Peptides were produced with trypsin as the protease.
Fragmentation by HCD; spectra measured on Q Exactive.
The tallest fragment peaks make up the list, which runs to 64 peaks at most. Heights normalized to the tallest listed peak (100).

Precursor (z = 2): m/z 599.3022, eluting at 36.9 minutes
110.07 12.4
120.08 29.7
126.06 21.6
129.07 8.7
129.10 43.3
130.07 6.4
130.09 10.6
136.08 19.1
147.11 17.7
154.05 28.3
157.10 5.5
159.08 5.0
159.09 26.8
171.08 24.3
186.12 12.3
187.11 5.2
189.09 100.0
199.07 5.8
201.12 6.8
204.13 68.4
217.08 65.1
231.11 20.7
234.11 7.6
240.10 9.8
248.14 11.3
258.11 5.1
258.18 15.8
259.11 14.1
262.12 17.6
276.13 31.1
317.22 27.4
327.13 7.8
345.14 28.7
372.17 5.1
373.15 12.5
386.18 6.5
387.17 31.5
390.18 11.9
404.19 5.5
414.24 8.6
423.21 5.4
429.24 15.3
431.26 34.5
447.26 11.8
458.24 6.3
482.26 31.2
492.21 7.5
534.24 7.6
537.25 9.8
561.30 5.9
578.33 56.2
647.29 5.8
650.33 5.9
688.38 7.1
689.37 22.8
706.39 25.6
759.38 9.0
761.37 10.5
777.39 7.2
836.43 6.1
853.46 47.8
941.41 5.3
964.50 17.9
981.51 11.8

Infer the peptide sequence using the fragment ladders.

The neutral mass is 1196.590 Da for the 2+ precursor at m/z 599.3022.

y-ion ladder, read starting at the C-terminus, from H2O plus a proton (19.018):
y1 147.11: +128.09 = K
y2 204.13: +57.02 = G
y3 317.22: +113.09 = L/I
y4 431.26: +114.04 = N
y5 578.33: +147.07 = F
y6 706.39: +128.06 = Q
y7 853.46: +147.07 = F
Remainder from the last y ion to MH+: 344.14 = residues left unassigned

From a start of one proton (1.007), the b ions read from the N-terminal end:
b2 217.08: +216.07 = a gap that fits D + T, or E + S (order open)
b3 345.14: +128.06 = Q
b4 492.21: +147.07 = F

Result: (216.07 Da)QFQFNLGK, incomplete where a mass is shown. Mass does not tell L from I, so L stands for either.

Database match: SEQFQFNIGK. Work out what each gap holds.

216.07 Da is SE, whose residues add up to 216.075.
Calculated mass 1196.583 Da; observed 1196.590 Da.

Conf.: 0.99
Fragment matches: 120.08 immonium F; 129.10 y1-18; 130.09 y1-17; 147.11 y1; 186.12 y2-18; 187.11 y2-17; 189.09 a2; 199.07 b2-18; 204.13 y2; 217.08 b2; 240.10 internal-EQ-18; 248.14 internal-QF-28; 258.11 internal-EQ; 262.12 internal-FN; 276.13 internal-QF; 317.22 y3; 327.13 b3-18; 345.14 b3; 390.18 internal-QFN; 404.19 internal-QFQ; 414.24 y4-17; 423.21 internal-FQF; 431.26 y4; 492.21 b4; 537.25 internal-FQFN; 561.30 y5-17; 578.33 y5; 689.37 y6-17; 706.39 y6; 836.43 y7-17; 853.46 y7; 964.50 y8-17